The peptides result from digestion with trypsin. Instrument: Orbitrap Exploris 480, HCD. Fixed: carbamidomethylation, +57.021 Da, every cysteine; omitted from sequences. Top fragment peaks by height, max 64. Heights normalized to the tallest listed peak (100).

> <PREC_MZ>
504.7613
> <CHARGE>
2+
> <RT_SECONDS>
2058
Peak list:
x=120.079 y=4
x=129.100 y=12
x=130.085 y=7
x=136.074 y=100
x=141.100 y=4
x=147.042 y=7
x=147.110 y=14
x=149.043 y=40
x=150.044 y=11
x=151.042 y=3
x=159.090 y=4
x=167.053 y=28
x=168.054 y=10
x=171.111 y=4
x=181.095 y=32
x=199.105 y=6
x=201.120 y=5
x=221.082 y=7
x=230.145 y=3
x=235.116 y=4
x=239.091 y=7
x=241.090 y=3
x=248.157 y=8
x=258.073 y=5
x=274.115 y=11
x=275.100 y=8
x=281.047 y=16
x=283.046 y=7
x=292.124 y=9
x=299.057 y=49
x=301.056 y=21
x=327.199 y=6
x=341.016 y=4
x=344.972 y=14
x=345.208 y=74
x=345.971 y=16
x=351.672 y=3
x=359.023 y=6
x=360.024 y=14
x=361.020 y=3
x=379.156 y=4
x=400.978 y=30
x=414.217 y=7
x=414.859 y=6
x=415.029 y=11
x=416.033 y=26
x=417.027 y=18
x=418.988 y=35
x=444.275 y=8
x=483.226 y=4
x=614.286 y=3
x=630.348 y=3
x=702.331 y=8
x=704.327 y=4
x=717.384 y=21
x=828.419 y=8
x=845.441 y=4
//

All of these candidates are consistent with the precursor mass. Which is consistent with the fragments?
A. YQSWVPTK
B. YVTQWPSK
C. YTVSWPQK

A fits best.

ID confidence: 99%
Peak annotations: 129.100: y(1)-H2O | 130.085: y(1)-NH3 | 136.074: imm Y | 147.110: y(1) | 159.090: imm W | 230.145: y(2)-H2O | 248.157: y(2) | 274.115: b(2)-H2O | 275.100: b(2)-NH3 | 292.124: b(2) | 327.199: y(3)-H2O | 345.208: y(3) | 379.156: b(3) | 414.217: y(7)-H2O++ | 444.275: y(4) | 630.348: y(5) | 717.384: y(6) | 828.419: y(7)-NH3 | 845.441: y(7)